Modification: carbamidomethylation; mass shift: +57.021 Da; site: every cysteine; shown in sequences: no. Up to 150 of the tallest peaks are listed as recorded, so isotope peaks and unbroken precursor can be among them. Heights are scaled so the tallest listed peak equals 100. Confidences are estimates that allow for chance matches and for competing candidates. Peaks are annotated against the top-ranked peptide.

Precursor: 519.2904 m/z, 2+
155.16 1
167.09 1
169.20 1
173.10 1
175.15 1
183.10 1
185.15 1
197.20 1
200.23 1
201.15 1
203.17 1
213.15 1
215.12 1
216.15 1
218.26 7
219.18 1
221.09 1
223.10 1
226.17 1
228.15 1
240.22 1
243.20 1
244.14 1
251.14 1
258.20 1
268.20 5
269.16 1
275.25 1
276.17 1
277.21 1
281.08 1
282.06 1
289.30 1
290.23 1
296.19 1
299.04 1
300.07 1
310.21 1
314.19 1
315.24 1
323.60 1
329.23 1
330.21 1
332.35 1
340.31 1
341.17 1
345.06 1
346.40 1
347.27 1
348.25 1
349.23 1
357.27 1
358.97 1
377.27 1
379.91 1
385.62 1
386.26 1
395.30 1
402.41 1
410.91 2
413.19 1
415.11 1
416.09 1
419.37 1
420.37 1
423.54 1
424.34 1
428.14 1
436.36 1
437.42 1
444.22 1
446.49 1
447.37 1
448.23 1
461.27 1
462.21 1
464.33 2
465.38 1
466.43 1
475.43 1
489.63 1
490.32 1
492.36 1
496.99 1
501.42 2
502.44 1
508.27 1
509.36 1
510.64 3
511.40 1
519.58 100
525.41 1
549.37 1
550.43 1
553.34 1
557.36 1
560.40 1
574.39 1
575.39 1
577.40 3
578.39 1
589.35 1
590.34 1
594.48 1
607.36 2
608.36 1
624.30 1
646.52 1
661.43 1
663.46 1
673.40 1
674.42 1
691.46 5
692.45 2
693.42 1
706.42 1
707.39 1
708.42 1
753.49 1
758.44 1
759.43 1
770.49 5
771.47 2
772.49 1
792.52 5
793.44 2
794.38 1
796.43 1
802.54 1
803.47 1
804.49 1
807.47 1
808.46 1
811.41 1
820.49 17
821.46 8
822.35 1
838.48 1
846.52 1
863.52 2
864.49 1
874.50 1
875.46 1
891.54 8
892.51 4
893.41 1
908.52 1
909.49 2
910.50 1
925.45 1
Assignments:
| m/z | ion |
|---|---|
| 218.26 | y_2 +AK |
| 461.27 | y_4 +NE |
| 574.39 | y_5 +I |
| 770.49 | y_7 +PV |
| 268.20 | b_2 +(pyro)-QR |
| 464.33 | b_4 +PV |
| 577.40 | b_5 +I |
| 691.46 | b_6 +N |
| 820.49 | b_7 +E |
| 410.91 | b_7(2+) |
| 891.54 | b_8 +A |
| 200.23 | y_2-H2O |
| 329.23 | y_3-H2O |
| 444.22 | y_4-NH3 |
| 909.49 | y_8-NH3 |
| 251.14 | b_2-NH3 |
| 447.37 | b_4-NH3 |
| 803.47 | b_7-NH3 |
| 874.50 | b_8-NH3 |
| 240.22 | a_2 |
| 436.36 | a_4 |
| 549.37 | a_5 |
| 792.52 | a_7 |
| 863.52 | a_8 |
| 510.64 | parent-H2O(2+) |
| 448.23 | b_4-NH3 isotope |
| 462.21 | y_4 isotope |
| 465.38 | b_4 isotope |
| 575.39 | y_5 isotope |
| 578.39 | b_5 isotope |
| 692.45 | b_6 isotope |
| 771.47 | y_7 isotope |
| 804.49 | b_7-NH3 isotope |
| 821.46 | b_7 isotope |
| 875.46 | b_8-NH3 isotope |
| 892.51 | b_8 isotope |
| 910.50 | y_8-NH3 isotope |
Shortlist:
1. (pyro)-QRPVINEAK, probability 99%
Modified residues: cyclisation to pyroglutamate on the N-terminus
Formula: C45H76N14O14
Mass error: -0.3 ppm
Bonds covered: 6 of 8
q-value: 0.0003

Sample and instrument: Sample conditions: organism: enrichment culture (Acetobacterium wieringae and Comamonas sp.); material: cells; medium: H2/bicarbonate minimal medium; treatment: isoprene; time: 10 days. The peptides result from digestion with trypsin. Setup: Orbitrap Fusion Lumos, HCD. The fragment scans are low resolution (about ±0.5 m/z).